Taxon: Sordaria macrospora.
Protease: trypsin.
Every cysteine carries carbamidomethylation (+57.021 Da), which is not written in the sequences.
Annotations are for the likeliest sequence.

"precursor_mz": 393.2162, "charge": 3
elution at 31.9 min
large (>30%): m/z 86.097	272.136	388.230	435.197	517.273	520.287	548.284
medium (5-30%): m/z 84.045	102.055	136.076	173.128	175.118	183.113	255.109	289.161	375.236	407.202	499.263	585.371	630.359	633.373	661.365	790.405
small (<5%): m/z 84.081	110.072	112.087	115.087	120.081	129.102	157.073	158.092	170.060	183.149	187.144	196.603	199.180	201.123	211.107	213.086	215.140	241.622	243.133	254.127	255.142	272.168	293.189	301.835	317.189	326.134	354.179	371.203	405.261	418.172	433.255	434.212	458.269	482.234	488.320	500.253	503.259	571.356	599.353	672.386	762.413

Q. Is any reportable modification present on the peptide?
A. None to report.

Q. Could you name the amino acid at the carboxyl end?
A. R = arginine.

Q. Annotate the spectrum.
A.
| m/z | ion |
|---|---|
| 86.10 | immonium L/I |
| 548.28 | b4 |
| 517.27 | y4 |
| 388.23 | y3 |
| 520.29 | a4 |
| 435.20 | b3 |
| 272.14 | b2 |
| 661.37 | b5 |
| 499.26 | y4-H2O |
| 175.12 | y1 |
| 289.16 | y2 |
| 102.06 | immonium E |
| 630.36 | y5 |
| 633.37 | a5 |
| 255.11 | b2-NH3 |
| 790.41 | b6 |
| 84.05 | immonium E-H2O |
| 407.20 | a3 |
| 136.08 | immonium Y |
| 112.09 | immonium R-NH3 |
| 371.20 | y3-NH3 |
| 158.09 | y1-NH3 |
| 433.26 | internal RYL |
| 215.14 | internal LE-CO |
| 243.13 | internal LE |
| 418.17 | b3-NH3 |
| 762.41 | a6 |
| 254.13 | b2-H2O |

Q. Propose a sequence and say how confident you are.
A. {"DRYLLEVNR": "very strong"}

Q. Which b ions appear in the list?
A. b2, b3, b4, b5 and b6.

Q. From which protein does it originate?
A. Pre-mRNA-splicing factor (SMACR_02141, A0A8S8ZTB4), residues 907 to 915.

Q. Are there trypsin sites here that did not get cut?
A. The number of missed sites is 1: after R2.

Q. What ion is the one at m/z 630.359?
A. The peak at m/z 630.359 belongs to y5, i.e. the last 5 residues (LEVNR), charge 1+.